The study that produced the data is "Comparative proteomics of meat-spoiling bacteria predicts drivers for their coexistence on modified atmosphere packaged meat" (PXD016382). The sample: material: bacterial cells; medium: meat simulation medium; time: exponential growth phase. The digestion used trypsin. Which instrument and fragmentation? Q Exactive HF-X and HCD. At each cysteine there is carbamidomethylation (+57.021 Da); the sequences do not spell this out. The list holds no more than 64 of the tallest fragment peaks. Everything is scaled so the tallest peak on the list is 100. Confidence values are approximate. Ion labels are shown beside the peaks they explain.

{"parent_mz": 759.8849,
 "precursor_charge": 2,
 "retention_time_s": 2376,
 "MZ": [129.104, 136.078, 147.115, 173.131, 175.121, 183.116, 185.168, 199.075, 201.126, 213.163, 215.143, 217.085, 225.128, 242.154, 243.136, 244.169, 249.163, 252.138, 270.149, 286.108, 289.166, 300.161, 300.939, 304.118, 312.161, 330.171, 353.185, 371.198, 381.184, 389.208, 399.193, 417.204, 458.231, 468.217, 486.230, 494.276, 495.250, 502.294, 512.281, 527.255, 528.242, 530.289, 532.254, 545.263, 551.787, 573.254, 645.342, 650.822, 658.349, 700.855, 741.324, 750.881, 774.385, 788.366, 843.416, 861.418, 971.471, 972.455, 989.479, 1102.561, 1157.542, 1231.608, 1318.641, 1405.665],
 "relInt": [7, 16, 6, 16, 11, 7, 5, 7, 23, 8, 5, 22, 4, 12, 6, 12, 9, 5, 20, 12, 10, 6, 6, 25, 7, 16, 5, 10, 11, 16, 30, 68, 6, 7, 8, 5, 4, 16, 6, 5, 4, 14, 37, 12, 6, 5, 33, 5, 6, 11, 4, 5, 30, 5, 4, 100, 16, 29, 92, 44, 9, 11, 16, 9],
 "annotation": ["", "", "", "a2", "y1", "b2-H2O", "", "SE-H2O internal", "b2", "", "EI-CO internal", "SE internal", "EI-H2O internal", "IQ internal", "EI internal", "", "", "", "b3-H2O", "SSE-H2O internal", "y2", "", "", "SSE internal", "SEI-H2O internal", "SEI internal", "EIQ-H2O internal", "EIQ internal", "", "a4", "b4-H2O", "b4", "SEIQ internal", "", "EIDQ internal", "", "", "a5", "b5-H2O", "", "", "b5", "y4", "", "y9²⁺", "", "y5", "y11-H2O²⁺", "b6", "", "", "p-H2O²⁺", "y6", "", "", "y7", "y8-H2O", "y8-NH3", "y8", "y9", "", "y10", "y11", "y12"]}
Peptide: ISSEIQSEIDQNR
Confidence: very strong, 99%
Competing matches: none
Modified residues: none | Formula: C61H103N19O26 | Monoisotopic mass: 1517.7322 Da | Precursor mass error: +15.2 ppm | Explained intensity: 83% | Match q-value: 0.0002 | Protein match: Peptide chain release factor 1 (prfA, A0A1D2KDG6) | Taxon: Brochothrix thermosphacta